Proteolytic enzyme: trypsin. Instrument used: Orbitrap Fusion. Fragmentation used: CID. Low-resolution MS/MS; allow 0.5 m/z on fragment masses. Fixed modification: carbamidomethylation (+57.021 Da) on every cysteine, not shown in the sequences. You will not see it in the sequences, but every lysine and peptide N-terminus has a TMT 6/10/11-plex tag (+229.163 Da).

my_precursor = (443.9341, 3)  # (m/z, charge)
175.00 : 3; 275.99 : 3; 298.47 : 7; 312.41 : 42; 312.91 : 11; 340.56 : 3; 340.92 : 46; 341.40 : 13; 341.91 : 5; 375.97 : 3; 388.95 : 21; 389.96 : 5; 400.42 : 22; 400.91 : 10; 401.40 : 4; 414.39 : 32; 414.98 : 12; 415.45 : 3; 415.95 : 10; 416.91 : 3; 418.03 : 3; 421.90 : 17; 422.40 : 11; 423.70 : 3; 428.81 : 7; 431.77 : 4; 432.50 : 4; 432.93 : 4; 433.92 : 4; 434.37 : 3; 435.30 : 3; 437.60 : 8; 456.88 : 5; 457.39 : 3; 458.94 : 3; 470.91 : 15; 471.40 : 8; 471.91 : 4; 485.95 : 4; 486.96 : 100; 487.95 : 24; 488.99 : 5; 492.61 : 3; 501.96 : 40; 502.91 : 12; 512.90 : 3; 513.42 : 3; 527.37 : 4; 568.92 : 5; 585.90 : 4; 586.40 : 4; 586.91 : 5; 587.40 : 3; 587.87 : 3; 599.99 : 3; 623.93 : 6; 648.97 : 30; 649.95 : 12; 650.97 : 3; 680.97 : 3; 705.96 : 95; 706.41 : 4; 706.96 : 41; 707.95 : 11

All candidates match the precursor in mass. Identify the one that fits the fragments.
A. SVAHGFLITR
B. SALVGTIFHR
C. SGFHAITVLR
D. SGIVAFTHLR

A, i.e. SVAHGFLITR. Matched b and y ions per candidate: 17 for A, 6 for B, 4 for C and 4 for D.

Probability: 0.98
Assigned peaks: {"388.95": "y3", "501.96": "y4", "648.97": "y5", "705.96": "y6", "421.90": "y7++", "486.96": "b3", "623.93": "b4", "312.41": "b4++", "680.97": "b5", "340.92": "b5++", "414.39": "b6++", "470.91": "b7++", "389.96": "y3 isotope", "487.95": "b3 isotope", "502.91": "y4 isotope", "649.95": "y5 isotope"}